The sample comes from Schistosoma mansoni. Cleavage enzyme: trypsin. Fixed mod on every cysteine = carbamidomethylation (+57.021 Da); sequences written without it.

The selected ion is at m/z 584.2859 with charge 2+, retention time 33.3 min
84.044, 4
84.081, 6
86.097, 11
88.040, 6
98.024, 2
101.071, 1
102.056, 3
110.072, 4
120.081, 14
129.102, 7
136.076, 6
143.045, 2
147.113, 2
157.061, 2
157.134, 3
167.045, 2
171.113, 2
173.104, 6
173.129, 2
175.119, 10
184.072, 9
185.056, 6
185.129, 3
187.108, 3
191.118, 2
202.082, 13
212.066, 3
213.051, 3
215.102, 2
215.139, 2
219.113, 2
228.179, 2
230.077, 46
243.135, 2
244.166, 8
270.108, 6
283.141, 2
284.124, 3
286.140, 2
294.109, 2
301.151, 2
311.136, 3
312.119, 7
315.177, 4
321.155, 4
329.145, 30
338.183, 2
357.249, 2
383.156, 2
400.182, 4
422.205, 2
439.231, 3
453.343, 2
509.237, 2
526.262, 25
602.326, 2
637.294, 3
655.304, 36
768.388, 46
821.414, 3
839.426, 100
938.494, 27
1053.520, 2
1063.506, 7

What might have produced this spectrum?
NDVALESTYR
Confidence: 99%

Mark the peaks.
84.04 -> Imm-E-H2O, 86.10 -> Imm-L/I, 88.04 -> Imm-D, 102.06 -> Imm-E, 136.08 -> Imm-Y, 157.13 -> AL-CO internal, 171.11 -> VA internal, 175.12 -> y1, 185.13 -> AL internal, 187.11 -> DV-CO internal, 202.08 -> a2, 212.07 -> b2-H2O, 213.05 -> b2-NH3, 215.10 -> DV internal, 215.14 -> LE-CO internal, 230.08 -> b2, 243.14 -> LE internal, 286.14 -> DVA internal, 301.15 -> a3, 311.14 -> b3-H2O, 312.12 -> b3-NH3, 321.16 -> y2-NH3, 329.15 -> b3, 338.18 -> y2, 383.16 -> b4-NH3, 400.18 -> b4, 422.21 -> y3-NH3, 439.23 -> y3, 509.24 -> y4-NH3, 526.26 -> y4, 637.29 -> y5-H2O, 655.30 -> y5, 768.39 -> y6, 821.41 -> y7-H2O, 839.43 -> y7, 938.49 -> y8, 1053.52 -> y9